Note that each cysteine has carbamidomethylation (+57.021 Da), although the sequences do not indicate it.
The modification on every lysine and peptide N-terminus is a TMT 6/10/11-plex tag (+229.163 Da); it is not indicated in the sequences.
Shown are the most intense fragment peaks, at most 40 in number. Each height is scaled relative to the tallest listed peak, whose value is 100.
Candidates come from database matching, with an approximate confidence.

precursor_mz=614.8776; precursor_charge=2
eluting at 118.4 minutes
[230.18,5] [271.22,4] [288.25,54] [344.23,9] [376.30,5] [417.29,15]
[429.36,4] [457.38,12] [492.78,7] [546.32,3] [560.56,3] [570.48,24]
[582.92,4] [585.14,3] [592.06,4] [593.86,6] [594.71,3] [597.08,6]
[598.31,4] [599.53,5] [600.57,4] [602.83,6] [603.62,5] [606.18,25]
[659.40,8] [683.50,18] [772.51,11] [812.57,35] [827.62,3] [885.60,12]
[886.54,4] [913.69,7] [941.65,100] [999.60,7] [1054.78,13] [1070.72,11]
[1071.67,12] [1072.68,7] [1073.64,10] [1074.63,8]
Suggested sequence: NLLLEEIR (confidence 99%)
Modifications: only the fixed ones
Explained intensity: 74%
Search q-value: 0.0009
From protein: ATPase family AAA domain-containing protein 5 (ATAD5, Q96QE3)
Position in protein: 945-952
Organism: Homo sapiens
Residues whose order the peaks leave open: none
Peak assignments: 288.25: y2, 417.29: y3, 546.32: y4, 659.40: y5, 772.51: y6, 885.60: y7, 344.23: b1, 457.38: b2, 570.48: b3, 683.50: b4, 812.57: b5, 941.65: b6, 1054.78: b7, 271.22: y2-NH3, 429.36: a2, 913.69: a6, 606.18: p-H2O++, 886.54: y7 isotope

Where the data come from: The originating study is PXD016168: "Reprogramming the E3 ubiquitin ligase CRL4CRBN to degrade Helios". Organism(s): Homo sapiens. The sample: run type: fraction series; strain: Jurkat; material: cells; health: T-cell acute lymphoblastic leukemia cell line; time: 4 hours; tmt channels: vehicle (DMSO) x3, ALV1 1 µM, ALV2 1 µM; fraction: 10. The enzyme used for digestion was trypsin. Instrument: Orbitrap Fusion Lumos (fragmentation by CID). The fragment scans are low resolution (about ±0.5 m/z).